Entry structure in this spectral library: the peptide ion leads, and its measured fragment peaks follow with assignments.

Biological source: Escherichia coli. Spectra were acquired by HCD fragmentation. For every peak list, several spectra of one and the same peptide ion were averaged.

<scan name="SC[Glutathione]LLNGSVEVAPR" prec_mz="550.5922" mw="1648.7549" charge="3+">
<mz_array>571.3210 442.2778 201.1236 419.2036 185.1652 136.0761 559.2722 217.0822 129.1026 120.0811 235.0918 173.1287 175.1193 343.2084 269.1606 391.2085 670.3874 324.1552 213.1600 255.1451 272.1718 573.3110 185.1286 147.1129 772.4177 215.1394 243.1340 183.1131 672.3475 144.0658 244.1300 686.3955 532.2874 437.2335 814.4498 986.5215 786.3918 314.1715 228.1344 229.1552 116.0710 899.4585 237.1226 183.1485 200.1391 216.0976 227.1009 553.3163 157.1340 671.3069 270.1434 885.4185 115.0875 197.1289 587.3607 211.1443 143.0819 348.1771 928.4913 120.0665 315.1681 263.1398 199.1809 185.0923</mz_array>
<intensity_array>1000 703 692 584 579 555 543 511 508 470 441 433 418 403 395 355 323 291 281 272 261 202 200 195 182 175 172 171 170 169 167 166 159 159 154 153 150 149 147 146 141 138 137 137 134 133 131 130 128 128 123 121 117 116 113 113 112 111 109 106 104 99 99 99</intensity_array>
<label>"y5" "y4" "" "" "" "" "" "" "" "" "" "" "y1" "y3" "" "" "y6" "" "" "y2-NH3" "y2" "" "" "" "" "" "" "" "" "" "int. GSV" "" "" "" "y8" "" "" "" "" "" "" "" "" "" "" "" "" "y5-H2O" "" "" "" "" "" "" "" "" "" "" "y9" "" "" "" "" ""</label>
</scan>
Reliability: 98%